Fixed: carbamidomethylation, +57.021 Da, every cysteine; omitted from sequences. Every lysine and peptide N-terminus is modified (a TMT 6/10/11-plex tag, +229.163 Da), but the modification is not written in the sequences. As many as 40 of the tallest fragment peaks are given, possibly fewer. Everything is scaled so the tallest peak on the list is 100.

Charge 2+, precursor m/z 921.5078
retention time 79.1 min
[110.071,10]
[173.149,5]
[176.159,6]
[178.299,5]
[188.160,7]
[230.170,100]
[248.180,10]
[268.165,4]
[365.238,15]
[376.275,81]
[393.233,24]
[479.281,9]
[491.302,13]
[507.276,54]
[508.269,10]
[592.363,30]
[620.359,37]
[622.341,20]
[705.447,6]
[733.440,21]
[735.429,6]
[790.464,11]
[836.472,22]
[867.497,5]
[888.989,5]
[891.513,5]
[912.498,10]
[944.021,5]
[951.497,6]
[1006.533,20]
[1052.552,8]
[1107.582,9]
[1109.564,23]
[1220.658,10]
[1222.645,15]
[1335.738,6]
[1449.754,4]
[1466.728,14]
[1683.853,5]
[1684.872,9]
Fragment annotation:
376.275: y1+
491.302: y2+
622.341: y3+
735.429: y4+
836.472: y5+
951.497: y6+
1052.552: y7+
1109.564: y8+
1222.645: y9+
1335.738: y10+
393.233: b1+
507.276: b2+
620.359: b3+
733.440: b4+
790.464: b5+
891.513: b6+
1006.533: b7+
1107.582: b8+
1220.658: b9+
1466.728: b11+
365.238: a1+
479.281: a2+
592.363: a3+
705.447: a4+
912.498: prec-H2O++
230.170: tag ion
Possible peptides:
1. YNILGTN(+0.98)TIMDK	confident
PTMs: deamidation on N7
Molecular formula: C76[13C]8H138N16[15N]2O25S
Monoisotopic mass: 1841.0010 Da
Error: +0.0 ppm
Share of listed intensity explained: 86%
Bond coverage: 11 of 11
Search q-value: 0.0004

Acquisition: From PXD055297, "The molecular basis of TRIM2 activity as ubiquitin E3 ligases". Organisms in this study: Homo sapiens and Mus musculus. Protein digestion was performed with trypsin. Fragment ions were generated by HCD.